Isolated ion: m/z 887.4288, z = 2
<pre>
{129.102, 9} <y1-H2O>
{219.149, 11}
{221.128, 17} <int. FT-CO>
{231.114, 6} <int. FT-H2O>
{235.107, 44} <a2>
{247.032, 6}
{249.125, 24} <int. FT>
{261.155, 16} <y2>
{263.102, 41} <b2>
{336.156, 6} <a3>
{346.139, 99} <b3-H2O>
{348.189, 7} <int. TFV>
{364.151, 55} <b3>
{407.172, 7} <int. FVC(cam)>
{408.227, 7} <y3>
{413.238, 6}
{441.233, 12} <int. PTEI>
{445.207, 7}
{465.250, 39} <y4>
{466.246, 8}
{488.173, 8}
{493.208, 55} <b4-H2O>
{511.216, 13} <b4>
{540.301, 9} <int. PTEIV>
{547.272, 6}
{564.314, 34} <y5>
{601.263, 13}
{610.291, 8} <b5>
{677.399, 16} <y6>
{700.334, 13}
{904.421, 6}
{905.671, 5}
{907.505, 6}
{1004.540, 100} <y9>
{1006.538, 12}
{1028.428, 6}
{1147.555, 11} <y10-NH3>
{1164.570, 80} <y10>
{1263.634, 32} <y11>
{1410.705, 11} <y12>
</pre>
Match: DFTFVC(cam)PTEIVGFNK [99%]
Matched intensity: 87%
Backbone bonds with an ion: 10 of 14
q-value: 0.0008
Source protein: Alkyl hydroperoxide reductase C (AL504_12335, A0A0A5JL48)
Residues: 52-66
Neutral mass: 1772.843 Da
Order not fixed by the main ion series: D1-F2, P7-E9, N14-K15

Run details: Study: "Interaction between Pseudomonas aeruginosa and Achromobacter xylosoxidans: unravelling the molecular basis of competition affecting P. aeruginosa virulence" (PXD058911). The study's record names Pseudomonas aeruginosa and Achromobacter xylosoxidans. The protein sample was treated with trypsin for digestion. Tandem mass spectra were obtained on Q Exactive HF.